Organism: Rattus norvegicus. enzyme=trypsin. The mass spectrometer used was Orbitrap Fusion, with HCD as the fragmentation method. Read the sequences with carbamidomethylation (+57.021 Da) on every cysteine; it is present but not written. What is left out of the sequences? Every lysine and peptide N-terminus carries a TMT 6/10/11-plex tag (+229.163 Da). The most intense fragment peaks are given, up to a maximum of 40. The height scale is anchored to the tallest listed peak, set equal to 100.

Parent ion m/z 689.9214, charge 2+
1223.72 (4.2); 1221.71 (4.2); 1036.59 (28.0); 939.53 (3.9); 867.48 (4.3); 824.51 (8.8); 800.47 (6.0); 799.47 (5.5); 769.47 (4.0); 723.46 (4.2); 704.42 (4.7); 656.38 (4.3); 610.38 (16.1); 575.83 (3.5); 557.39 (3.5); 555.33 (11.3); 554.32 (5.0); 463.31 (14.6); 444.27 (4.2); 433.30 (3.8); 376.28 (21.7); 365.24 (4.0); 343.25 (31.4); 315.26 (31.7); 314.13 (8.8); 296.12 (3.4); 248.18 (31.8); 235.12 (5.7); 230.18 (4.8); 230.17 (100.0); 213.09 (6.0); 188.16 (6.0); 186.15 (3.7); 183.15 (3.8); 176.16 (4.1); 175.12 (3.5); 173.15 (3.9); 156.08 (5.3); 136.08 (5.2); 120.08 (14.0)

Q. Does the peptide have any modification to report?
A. No modification to report.

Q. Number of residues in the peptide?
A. Peptide length = 8 residues.

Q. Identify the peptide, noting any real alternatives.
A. LPDTLFSK, probability 99%

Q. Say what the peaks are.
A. 120.08 = imm F, 213.09 = PD internal, 230.17 = intact tag, 296.12 = PDT-H2O internal, 314.13 = PDT internal, 315.26 = a1, 343.25 = b1, 376.28 = y1, 463.31 = y2, 555.33 = b3, 610.38 = y3, 656.38 = b4, 723.46 = y4, 769.47 = b5, 824.51 = y5, 939.53 = y6, 1036.59 = y7